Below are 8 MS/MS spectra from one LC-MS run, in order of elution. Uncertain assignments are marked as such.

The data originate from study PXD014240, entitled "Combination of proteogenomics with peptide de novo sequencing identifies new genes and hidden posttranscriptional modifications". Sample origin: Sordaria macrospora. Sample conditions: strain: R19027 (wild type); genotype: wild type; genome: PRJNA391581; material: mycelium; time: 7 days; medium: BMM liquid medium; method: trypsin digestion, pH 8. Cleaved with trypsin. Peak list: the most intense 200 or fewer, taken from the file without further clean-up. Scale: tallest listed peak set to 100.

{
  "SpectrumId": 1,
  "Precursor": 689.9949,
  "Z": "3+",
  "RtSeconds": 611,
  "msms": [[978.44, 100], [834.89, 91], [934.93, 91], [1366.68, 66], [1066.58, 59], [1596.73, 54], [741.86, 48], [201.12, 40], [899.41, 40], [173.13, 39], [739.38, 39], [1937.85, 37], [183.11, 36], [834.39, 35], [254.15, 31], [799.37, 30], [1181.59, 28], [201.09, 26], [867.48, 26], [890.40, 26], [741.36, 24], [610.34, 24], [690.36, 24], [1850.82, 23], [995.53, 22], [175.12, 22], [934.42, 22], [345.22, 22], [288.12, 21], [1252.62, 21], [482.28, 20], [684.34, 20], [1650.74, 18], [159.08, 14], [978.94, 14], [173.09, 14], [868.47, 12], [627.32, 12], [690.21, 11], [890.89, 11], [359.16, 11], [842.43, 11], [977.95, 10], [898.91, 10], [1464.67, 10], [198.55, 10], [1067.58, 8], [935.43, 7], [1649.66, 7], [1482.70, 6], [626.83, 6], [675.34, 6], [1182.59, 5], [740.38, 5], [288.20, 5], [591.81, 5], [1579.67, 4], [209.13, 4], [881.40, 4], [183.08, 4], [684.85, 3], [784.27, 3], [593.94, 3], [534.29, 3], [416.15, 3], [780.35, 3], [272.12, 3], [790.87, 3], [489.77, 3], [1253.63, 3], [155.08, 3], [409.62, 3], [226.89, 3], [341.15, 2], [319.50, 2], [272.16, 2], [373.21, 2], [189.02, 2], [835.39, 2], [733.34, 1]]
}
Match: ISAEADNN[Deamidated]ADAQKEQHGIR (likely) / ISAEADN[Deamidated]NADAQKEQHGIR (long shot)
Positional isomers that this scan does not fully resolve.
Ion assignments for the leading candidate: internal-SA at 159.08 | internal-AE-CO at 173.09 | a2 at 173.13 | y1 at 175.12 | internal-AE-H2O at 183.08 | b2-H2O at 183.11 | internal-AE at 201.09 | b2 at 201.12 | b3-H2O at 254.15 | internal-AEA at 272.12 | b3 at 272.16 | internal-SAE at 288.12 | y2 at 288.20 | y3 at 345.22 | internal-SAEA at 359.16 | y4 at 482.28 | y8-NH3 2+ at 489.77 | y5 at 610.34 | y11 2+ at 626.83 | y12-H2O 2+ at 675.34 | y12 2+ at 684.34 | y12 2+ isotope at 684.85 | y6 at 739.38 | y6 isotope at 740.38 | y13 2+ at 741.36 | y15 2+ at 834.39 | y7 at 867.48 | y16-NH3 2+ at 890.40 | y16 2+ at 898.91 | y17 2+ at 934.42 | y18 2+ at 977.95 | y8 at 995.53 | y9 at 1066.58 | y9 isotope at 1067.58 | y10 at 1181.59 | y10 isotope at 1182.59 | y11 at 1252.62 | y11 isotope at 1253.63 | y13-NH3 at 1464.67 | y14 at 1596.73 | y15-NH3 at 1650.74 | y17-NH3 at 1850.82 | y18-NH3 at 1937.85

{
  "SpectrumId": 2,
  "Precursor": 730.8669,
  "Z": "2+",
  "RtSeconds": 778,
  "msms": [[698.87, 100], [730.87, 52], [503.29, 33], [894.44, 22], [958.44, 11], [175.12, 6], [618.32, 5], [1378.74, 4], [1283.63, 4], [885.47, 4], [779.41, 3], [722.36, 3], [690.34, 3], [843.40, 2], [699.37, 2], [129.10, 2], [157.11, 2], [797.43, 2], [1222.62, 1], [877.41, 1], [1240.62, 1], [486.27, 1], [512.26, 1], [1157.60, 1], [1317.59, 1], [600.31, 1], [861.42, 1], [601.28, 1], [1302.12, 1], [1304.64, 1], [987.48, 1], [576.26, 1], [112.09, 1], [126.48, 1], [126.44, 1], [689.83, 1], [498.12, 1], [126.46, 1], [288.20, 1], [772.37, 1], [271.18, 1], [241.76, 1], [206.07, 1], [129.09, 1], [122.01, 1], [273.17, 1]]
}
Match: RM[Oxidation]SANPVAN[Deamidated]GGTIR (very likely)
Ion assignments: imm R-NH3 at 112.09 | y1-H2O at 157.11 | y1 at 175.12 | y2-NH3 at 271.18 | y2 at 288.20 | y5-NH3 at 486.27 | y5 at 503.29 | b5-CH4SO at 512.26 | b5 at 576.26 | y6-H2O at 600.31 | y6 at 618.32 | prec-CH4SO 2+ at 698.87 | prec-CH4SO 2+ isotope at 699.37 | prec-NH3 2+ at 722.36 | prec 2+ at 730.87 | b7 at 772.37 | b8 at 843.40 | y9 at 885.47 | b9-CH4SO at 894.44 | b9 at 958.44 | y12 at 1157.60 | y13-CH4SO at 1240.62

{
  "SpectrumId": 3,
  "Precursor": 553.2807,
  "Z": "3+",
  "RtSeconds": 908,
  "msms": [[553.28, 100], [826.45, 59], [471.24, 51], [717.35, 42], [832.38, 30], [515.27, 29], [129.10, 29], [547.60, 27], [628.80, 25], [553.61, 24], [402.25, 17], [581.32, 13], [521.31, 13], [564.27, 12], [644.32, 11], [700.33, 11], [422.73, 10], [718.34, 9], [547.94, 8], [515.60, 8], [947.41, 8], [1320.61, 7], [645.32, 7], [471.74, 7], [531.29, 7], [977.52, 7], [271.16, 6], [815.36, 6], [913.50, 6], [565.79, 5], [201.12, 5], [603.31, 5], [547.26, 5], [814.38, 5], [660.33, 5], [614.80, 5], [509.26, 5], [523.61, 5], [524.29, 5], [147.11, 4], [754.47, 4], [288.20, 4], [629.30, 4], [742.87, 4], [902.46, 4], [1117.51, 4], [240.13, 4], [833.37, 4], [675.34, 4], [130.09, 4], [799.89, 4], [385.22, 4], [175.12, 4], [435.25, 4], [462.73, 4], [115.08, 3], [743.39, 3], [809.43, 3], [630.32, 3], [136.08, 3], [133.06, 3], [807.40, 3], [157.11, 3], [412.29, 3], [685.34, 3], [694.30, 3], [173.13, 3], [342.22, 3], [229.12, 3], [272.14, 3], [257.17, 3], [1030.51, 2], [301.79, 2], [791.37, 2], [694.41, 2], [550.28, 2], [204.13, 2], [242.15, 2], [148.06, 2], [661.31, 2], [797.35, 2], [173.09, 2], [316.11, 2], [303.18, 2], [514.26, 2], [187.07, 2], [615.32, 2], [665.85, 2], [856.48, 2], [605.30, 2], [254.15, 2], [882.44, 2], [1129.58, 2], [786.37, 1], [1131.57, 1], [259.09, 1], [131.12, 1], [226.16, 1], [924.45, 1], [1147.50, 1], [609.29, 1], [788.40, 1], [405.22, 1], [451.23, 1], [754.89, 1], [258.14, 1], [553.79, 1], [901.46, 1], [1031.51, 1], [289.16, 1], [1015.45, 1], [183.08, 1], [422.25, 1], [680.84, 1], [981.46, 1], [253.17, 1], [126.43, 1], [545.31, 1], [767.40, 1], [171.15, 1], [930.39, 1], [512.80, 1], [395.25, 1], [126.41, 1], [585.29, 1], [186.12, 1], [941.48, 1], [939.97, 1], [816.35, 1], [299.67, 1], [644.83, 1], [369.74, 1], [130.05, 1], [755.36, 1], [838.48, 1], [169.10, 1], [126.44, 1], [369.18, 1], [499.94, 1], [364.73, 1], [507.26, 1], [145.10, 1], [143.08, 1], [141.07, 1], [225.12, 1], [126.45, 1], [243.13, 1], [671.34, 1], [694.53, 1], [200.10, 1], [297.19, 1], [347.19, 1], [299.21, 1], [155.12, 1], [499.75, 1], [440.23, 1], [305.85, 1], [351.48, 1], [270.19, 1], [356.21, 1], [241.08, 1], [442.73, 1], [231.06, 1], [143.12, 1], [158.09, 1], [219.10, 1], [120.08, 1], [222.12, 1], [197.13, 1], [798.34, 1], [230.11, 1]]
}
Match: unknown

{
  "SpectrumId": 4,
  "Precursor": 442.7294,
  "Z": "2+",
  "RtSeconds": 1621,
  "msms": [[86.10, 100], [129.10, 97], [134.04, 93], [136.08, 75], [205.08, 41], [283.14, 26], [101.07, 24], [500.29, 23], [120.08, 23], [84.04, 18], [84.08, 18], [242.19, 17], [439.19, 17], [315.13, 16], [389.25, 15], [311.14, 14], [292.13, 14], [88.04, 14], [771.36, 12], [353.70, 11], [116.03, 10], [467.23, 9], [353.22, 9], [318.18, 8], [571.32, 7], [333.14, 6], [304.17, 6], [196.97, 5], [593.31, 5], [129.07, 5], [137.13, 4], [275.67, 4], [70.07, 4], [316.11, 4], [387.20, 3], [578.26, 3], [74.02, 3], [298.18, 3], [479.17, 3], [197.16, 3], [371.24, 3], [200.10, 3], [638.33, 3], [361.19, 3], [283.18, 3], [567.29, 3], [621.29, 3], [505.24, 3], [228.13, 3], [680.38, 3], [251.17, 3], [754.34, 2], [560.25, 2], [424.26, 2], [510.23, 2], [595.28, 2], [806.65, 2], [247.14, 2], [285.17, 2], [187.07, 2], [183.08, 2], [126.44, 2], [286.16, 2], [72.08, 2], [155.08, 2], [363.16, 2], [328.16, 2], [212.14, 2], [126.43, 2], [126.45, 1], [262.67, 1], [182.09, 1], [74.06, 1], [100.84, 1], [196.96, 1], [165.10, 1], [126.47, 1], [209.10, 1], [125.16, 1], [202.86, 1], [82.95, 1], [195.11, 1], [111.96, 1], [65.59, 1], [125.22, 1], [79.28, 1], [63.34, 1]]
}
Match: IKFYQAD (near certain)
Ion assignments: imm Q-NH3 at 84.04 | imm K-NH3 at 84.08 | imm L/I at 86.10 | imm D at 88.04 | imm Q at 101.07 | y1-H2O at 116.03 | imm F at 120.08 | y1 at 134.04 | imm Y at 136.08 | y2-H2O at 187.07 | internal-QA at 200.10 | y2 at 205.08 | b2 at 242.19 | internal-FY-CO at 283.14 | internal-YQ at 292.13 | internal-FY at 311.14 | y3-H2O at 315.13 | y3-NH3 at 316.11 | y3 at 333.14 | internal-YQA at 363.16 | b3-H2O at 371.24 | b3 at 389.25 | y4-NH3 at 479.17 | internal-FYQA at 510.23 | internal-KFYQ at 567.29 | b5 at 680.38 | y6-NH3 at 754.34 | y6 at 771.36

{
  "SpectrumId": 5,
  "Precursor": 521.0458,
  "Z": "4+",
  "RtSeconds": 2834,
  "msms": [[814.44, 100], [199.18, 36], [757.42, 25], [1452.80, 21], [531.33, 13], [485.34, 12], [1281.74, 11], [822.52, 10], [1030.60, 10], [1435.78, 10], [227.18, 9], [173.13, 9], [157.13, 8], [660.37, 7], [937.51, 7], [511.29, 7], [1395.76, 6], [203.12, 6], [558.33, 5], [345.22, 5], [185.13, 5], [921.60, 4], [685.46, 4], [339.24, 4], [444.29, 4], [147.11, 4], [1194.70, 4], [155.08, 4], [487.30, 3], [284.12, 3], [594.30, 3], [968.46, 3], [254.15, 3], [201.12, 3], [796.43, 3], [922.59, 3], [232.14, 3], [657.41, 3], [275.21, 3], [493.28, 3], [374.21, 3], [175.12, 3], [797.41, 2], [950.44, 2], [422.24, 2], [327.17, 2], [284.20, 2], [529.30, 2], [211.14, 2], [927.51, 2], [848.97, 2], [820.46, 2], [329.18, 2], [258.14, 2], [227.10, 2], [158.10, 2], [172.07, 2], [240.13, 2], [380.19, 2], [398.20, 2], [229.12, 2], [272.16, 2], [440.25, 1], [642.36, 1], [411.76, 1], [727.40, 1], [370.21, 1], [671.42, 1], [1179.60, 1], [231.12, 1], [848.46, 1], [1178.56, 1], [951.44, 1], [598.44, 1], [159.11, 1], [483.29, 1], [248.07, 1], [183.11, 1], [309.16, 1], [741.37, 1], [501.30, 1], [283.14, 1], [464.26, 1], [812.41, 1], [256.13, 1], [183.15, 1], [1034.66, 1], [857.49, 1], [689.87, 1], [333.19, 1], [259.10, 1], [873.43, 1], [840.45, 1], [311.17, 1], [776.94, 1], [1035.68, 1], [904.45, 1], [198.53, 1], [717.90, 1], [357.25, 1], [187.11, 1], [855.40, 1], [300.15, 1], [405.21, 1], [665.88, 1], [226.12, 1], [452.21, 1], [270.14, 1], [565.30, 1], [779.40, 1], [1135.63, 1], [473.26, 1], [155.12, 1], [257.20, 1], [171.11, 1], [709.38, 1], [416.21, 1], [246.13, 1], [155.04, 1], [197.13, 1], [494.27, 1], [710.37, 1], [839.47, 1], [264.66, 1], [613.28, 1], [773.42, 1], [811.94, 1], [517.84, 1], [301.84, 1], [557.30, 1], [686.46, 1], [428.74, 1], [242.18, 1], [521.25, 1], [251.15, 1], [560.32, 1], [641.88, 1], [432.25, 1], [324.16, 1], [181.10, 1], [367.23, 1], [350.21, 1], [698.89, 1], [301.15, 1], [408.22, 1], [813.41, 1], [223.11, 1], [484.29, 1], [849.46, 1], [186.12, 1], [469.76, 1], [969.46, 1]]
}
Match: LASIGSVGNSC[Carbamidomethyl]IVHSLPLKK selected as M+1 (near certain)
Ion assignments: y1 at 147.11 | a2 at 157.13 | b2 at 185.13 | internal-SIG-H2O at 240.13 | b3-H2O at 254.15 | y2-H2O at 257.20 | internal-SIG at 258.14 | internal-GNS at 259.10 | b3 at 272.16 | y2 at 275.21 | internal-GSVG at 301.15 | internal-VHS at 324.16 | internal-ASIG at 329.18 | internal-PLK at 339.24 | b4-H2O at 367.23 | y7 2+ at 411.76 | y4 at 485.34 | a6 at 501.30 | b6-H2O at 511.29 | y9 2+ at 517.84 | b6 at 529.30 | y6 at 685.46 | y6 isotope at 686.46 | y12-NH3 2+ at 689.87 | y13-H2O 2+ at 717.90 | y7 at 822.52 | y16-H2O 2+ at 839.47 | y16 2+ at 848.46 | y8 at 921.60 | y9 at 1034.66 | y10 at 1194.70 | y11 at 1281.74 | y12 at 1395.76 | y13-NH3 at 1435.78 | y13 at 1452.80

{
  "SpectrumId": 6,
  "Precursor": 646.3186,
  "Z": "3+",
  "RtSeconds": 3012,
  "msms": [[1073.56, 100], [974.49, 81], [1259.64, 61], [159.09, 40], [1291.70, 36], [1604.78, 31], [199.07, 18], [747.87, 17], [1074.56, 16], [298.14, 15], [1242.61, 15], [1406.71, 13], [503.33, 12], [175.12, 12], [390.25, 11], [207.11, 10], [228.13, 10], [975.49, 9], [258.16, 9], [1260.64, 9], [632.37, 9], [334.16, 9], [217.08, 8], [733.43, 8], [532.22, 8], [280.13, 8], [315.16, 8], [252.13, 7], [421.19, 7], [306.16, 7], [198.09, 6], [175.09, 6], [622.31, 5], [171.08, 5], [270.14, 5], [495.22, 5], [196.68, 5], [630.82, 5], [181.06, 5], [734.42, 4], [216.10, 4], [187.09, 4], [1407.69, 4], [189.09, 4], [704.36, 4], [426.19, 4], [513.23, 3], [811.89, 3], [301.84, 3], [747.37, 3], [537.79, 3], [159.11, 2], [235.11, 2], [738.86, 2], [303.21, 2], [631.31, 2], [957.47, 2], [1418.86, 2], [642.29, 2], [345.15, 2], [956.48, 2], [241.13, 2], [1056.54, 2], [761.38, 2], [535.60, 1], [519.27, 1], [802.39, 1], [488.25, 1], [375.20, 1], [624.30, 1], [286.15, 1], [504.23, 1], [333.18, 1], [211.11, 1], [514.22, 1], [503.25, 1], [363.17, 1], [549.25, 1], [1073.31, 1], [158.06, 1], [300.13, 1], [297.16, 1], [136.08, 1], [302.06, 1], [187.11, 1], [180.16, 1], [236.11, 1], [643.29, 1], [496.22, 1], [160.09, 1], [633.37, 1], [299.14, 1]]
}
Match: ESVQSFWVN[Ammonia-loss]GSTEISKR (likely)
Ion assignments: imm W at 159.09 | internal-SV-CO at 159.11 | imm W isotope at 160.09 | y1 at 175.12 | internal-SV at 187.11 | a2 at 189.09 | internal-QS-H2O at 198.09 | b2-H2O at 199.07 | internal-SF-CO at 207.11 | internal-QS at 216.10 | b2 at 217.08 | internal-VQ at 228.13 | internal-SF at 235.11 | internal-SF isotope at 236.11 | internal-WV-CO at 258.16 | internal-WV at 286.15 | internal-SVQ-H2O at 297.16 | b3-H2O at 298.14 | b3-H2O isotope at 299.14 | y2 at 303.21 | internal-FW-CO at 306.16 | internal-SVQ at 315.16 | internal-FW at 334.16 | internal-QSF-H2O at 345.15 | internal-QSF at 363.17 | y3 at 390.25 | internal-SFW at 421.19 | b4-H2O at 426.19 | y4 at 503.33 | b5-H2O at 513.23 | internal-QSFW at 549.25 | y5 at 632.37 | y5 isotope at 633.37 | y6 at 733.43 | y13-NH3 2+ at 738.86 | y13 2+ at 747.37 | y14-H2O 2+ at 802.39 | y9-H2O at 956.48 | y9-NH3 at 957.47 | y9 at 974.49 | y9 isotope at 975.49 | y10-NH3 at 1056.54 | y10 at 1073.56 | y10 isotope at 1074.56 | y11-NH3 at 1242.61 | y11 at 1259.64 | y11 isotope at 1260.64 | y12 at 1406.71 | y14-NH3 at 1604.78

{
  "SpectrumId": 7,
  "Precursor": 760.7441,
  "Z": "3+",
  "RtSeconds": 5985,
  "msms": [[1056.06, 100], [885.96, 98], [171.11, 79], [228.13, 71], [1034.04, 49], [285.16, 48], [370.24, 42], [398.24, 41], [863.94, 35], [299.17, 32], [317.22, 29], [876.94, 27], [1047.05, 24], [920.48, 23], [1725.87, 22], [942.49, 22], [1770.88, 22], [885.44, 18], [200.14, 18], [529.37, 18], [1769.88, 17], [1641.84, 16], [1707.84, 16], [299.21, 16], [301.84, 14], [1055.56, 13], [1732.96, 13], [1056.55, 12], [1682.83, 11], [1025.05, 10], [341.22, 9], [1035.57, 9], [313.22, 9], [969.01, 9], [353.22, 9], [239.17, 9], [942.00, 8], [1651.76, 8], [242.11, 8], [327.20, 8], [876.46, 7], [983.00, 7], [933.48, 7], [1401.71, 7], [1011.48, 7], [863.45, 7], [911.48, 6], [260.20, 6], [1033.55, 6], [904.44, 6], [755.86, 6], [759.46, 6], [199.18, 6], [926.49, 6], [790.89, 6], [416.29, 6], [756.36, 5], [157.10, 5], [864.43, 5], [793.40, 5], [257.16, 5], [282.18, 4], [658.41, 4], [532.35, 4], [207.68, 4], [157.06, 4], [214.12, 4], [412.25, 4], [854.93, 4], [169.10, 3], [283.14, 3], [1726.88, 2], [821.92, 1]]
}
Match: AVGGIIPANSTLIFETELVGIK with a calcium ion in place of two protons (+37.947 Da) (unlocalised) (toss-up)
Ion assignments: b2 at 171.11 | a3 at 200.14 | internal-VGG at 214.12 | b3 at 228.13 | a4 at 257.16 | y2 at 260.20 | internal-IPA at 282.18 | internal-PAN at 283.14 | b4 at 285.16 | y3-H2O at 299.21 | y3 at 317.22 | internal-VGGI at 327.20 | internal-GGII at 341.22 | a5 at 370.24 | b5 at 398.24 | y4 at 416.29 | y5 at 529.37 | y6 at 658.41 | y16-H2O 2+ at 876.46 | y16-NH3 2+ at 876.94 | y16 2+ at 885.44 | y17-NH3 2+ at 933.48 | y17 2+ at 942.00 | y20-NH3 2+ at 1047.05 | y20 2+ at 1055.56 | y16 at 1769.88 | y16 isotope at 1770.88

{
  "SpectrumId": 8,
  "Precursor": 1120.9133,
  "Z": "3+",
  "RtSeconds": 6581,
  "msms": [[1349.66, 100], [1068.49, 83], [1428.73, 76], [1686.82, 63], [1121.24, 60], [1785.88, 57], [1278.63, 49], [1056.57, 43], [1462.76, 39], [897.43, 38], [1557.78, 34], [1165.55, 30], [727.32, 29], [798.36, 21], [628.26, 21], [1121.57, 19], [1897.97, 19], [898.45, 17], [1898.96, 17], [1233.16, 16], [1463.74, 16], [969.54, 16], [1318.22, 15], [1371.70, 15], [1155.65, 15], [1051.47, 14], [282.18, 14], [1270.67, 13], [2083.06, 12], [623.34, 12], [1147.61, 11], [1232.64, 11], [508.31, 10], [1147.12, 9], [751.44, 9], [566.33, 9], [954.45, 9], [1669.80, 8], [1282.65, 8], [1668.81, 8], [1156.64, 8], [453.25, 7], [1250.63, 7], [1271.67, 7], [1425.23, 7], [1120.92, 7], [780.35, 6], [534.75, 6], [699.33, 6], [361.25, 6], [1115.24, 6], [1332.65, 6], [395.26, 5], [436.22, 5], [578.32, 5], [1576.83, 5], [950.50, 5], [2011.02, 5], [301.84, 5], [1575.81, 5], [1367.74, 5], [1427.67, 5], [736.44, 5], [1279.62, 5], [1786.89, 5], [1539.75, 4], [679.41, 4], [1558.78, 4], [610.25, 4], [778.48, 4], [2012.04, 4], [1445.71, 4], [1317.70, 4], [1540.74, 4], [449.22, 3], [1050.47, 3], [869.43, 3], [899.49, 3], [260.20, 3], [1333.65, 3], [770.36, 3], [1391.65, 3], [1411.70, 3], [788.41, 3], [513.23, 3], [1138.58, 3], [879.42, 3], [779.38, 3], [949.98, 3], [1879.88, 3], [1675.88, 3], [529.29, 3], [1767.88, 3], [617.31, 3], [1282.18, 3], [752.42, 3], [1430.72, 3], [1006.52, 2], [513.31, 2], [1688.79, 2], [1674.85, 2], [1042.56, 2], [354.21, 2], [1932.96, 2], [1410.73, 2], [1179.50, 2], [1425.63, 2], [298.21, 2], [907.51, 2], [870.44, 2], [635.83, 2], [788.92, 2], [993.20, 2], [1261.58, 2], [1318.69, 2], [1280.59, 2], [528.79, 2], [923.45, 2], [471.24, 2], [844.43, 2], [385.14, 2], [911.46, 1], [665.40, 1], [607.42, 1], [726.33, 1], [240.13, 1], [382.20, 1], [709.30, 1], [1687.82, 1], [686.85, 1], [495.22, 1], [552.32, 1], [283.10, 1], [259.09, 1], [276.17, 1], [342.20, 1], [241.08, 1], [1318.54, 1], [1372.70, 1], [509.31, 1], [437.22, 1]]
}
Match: [Glu->pyro-Glu]-ESGEKDVAVGNPIAILVEEGTDVSAFKDFTLK (toss-up)
Ion assignments: internal-EE-H2O at 241.08 | internal-EE at 259.09 | y2 at 260.20 | internal-FK at 276.17 | internal-PIA at 282.18 | internal-IAI at 298.21 | internal-LVE at 342.20 | y3 at 361.25 | internal-GNPI at 382.20 | b4 at 385.14 | internal-PIAI at 395.26 | b9 2+ at 449.22 | internal-LVEE at 471.24 | b5-H2O at 495.22 | y4 at 508.31 | y4 isotope at 509.31 | b5 at 513.23 | y9 2+ at 528.79 | b11 2+ at 534.75 | y10 2+ at 578.32 | b6-H2O at 610.25 | y5 at 623.34 | b6 at 628.26 | y11 2+ at 635.83 | a7 at 699.33 | b7-H2O at 709.30 | b7 at 727.32 | y6 at 751.44 | a8 at 770.36 | b8-H2O at 780.35 | b16 2+ at 788.41 | b8 at 798.36 | a9 at 869.43 | b9-H2O at 879.42 | b9 at 897.43 | y17 2+ at 949.98 | b10 at 954.45 | y8 at 969.54 | y18 2+ at 1006.52 | b11-H2O at 1050.47 | b11-NH3 at 1051.47 | y9 at 1056.57 | b11 at 1068.49 | prec-NH3 3+ at 1115.24 | y21-NH3 2+ at 1138.58 | y21 2+ at 1147.12 | y10 at 1155.65 | b12 at 1165.55 | y23 2+ at 1232.64 | a13 at 1250.63 | b13-NH3 at 1261.58 | y11 at 1270.67 | y11 isotope at 1271.67 | b13 at 1278.63 | y24 2+ at 1282.18 | y25 2+ at 1317.70 | b14-NH3 at 1332.65 | b14-NH3 isotope at 1333.65 | b14 at 1349.66 | y12 at 1371.70 | y12 isotope at 1372.70 | y13-H2O at 1410.73 | y13-NH3 at 1411.70 | y13 at 1428.73 | b15-NH3 at 1445.71 | b15 at 1462.76 | y14-H2O at 1539.75 | y14-NH3 at 1540.74 | y14 at 1557.78 | y14 isotope at 1558.78 | b16 at 1575.81 | y15-H2O at 1668.81 | y15-H2O isotope at 1669.80 | y15 at 1686.82 | y15 isotope at 1687.82 | y16-H2O at 1767.88 | y16 at 1785.88 | y16 isotope at 1786.89 | b19 at 1932.96 | y19 at 2083.06